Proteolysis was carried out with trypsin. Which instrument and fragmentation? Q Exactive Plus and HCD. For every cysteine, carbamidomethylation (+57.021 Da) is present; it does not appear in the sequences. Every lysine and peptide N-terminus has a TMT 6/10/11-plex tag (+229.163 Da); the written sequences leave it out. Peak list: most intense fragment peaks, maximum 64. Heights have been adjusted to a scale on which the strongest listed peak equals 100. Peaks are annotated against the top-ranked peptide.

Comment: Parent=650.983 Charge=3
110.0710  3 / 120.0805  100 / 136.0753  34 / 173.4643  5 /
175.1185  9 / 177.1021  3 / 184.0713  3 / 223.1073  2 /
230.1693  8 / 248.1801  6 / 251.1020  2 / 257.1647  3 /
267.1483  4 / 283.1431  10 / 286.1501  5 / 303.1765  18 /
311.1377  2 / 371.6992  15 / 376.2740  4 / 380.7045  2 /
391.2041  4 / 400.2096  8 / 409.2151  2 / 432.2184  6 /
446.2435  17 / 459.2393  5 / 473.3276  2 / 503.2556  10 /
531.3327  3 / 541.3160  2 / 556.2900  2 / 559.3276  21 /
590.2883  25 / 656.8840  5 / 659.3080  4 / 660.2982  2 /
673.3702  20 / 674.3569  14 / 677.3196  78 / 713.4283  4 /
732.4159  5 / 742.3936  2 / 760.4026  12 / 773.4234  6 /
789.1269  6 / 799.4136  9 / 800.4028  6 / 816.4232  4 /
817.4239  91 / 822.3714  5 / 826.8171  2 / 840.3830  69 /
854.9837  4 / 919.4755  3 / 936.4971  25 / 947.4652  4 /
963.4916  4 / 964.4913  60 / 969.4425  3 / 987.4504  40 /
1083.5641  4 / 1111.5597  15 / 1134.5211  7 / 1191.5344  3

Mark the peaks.
- 175.1185: y1
- 303.1765: y2
- 432.2184: y3
- 503.2556: y4
- 590.2883: y5
- 677.3196: y6
- 840.3830: y7
- 987.4504: y8
- 1134.5211: y9
- 1191.5344: y10
- 446.2435: b2
- 559.3276: b3
- 673.3702: b4
- 760.4026: b5
- 817.4239: b6
- 964.4913: b7
- 1111.5597: b8
- 286.1501: y2-NH3
- 659.3080: y6-H2O
- 660.2982: y6-NH3
- 822.3714: y7-H2O
- 969.4425: y8-H2O
- 541.3160: b3-H2O
- 742.3936: b5-H2O
- 799.4136: b6-H2O
- 800.4028: b6-NH3
- 947.4652: b7-NH3
- 531.3327: a3
- 936.4971: a7
- 1083.5641: a8
- 223.1073: YS-CO internal
- 251.1020: YS internal
- 283.1431: FY-CO internal
- 311.1377: FY internal
- 120.0805: imm. F
- 136.0753: imm. Y
- 230.1693: intact tag

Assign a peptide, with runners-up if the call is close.
SEINSGFFYSSAEQR (secure)

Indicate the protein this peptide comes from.
T-complex protein 1 subunit zeta (CTHT_0019120, G0S2Z9, Chaetomium thermophilum), residues 242 to 256.

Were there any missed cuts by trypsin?
No, none.

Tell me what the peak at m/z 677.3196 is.
The peak at m/z 677.3196 is y6: the last 6 residues (SSAEQR), charge 1+.